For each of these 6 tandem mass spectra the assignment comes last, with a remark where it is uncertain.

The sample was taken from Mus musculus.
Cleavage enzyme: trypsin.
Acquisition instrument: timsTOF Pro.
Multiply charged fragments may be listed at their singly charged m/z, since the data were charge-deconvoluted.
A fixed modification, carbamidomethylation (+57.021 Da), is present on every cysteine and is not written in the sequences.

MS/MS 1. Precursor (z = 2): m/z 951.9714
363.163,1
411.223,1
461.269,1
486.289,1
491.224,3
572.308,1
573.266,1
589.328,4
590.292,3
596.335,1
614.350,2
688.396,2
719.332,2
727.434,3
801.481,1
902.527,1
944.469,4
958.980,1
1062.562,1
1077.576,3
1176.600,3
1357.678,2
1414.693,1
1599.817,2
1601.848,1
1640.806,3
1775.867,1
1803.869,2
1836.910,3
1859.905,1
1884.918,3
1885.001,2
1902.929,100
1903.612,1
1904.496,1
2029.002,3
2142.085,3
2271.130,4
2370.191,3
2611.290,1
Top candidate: unassigned

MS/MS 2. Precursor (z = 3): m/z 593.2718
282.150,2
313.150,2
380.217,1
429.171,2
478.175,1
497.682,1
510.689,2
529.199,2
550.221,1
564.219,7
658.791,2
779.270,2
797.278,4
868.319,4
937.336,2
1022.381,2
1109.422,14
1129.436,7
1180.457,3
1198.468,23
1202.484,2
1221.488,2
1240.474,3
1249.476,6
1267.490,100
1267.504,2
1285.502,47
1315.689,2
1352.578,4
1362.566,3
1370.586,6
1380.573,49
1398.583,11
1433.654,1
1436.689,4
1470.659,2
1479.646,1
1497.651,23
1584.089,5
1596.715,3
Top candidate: no reliable match

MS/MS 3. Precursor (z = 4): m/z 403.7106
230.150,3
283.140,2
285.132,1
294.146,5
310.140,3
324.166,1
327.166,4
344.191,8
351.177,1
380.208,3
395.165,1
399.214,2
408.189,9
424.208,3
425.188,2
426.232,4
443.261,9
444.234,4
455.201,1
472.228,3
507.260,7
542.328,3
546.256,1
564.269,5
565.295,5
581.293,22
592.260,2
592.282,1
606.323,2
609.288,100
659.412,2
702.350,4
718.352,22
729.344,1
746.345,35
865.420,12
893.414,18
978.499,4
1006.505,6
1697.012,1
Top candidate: none found

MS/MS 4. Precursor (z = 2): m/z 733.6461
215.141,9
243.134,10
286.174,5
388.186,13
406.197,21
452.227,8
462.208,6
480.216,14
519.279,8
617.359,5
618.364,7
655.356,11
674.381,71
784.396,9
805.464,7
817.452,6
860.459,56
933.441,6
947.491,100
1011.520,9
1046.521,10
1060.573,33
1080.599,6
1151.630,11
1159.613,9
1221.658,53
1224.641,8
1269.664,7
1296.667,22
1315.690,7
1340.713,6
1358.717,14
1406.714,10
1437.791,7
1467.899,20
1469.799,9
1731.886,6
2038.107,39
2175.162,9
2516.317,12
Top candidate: no confident match

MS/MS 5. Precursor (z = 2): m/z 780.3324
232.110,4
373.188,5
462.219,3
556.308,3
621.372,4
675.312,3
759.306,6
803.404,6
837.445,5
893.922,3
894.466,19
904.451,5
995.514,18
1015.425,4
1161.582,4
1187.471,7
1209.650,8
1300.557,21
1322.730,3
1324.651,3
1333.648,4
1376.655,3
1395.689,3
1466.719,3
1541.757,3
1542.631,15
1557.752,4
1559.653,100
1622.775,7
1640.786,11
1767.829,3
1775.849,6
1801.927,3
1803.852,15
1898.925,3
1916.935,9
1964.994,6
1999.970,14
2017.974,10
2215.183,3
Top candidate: none found

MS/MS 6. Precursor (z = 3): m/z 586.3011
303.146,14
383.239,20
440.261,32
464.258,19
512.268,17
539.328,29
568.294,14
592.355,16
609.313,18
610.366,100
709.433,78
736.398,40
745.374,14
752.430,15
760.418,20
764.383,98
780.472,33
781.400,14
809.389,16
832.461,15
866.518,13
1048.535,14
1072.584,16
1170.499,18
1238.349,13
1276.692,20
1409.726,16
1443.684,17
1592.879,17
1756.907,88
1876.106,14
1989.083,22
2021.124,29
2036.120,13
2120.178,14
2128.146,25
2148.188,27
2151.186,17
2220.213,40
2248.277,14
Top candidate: none found